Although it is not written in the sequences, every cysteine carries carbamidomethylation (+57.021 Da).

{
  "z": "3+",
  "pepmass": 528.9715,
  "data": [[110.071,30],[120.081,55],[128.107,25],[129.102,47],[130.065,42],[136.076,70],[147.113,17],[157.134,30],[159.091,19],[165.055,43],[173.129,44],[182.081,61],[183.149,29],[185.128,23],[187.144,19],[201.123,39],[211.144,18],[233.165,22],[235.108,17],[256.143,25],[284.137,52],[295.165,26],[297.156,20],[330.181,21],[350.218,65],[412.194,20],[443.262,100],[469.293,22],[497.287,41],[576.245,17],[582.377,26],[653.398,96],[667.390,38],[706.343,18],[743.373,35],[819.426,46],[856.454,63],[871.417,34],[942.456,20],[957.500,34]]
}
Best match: LFSDKDLIPLPAQK (confidence 0.90)
Modified residues: none | Chemical formula: C74H121N17O21 | Calculated mass: 1583.8923 Da | Mass error: +0.2 ppm | Order not shown by the fragments: L1-D6, P9-L10, P11-Q13
Fragment matches: 120.08 immonium F, 129.10 y1-H2O, 147.11 y1, 233.17 a2, 297.16 PAQ internal, 330.18 b3-H2O, 443.26 y4, 653.40 y6, 706.34 b6, 819.43 b7

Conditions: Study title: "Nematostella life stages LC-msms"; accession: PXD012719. The origin of the sample is Nematostella vectensis. Digestion: trypsin. Instrument = Q Exactive. Multiply charged fragments may be listed at their singly charged m/z, since the data were charge-deconvoluted.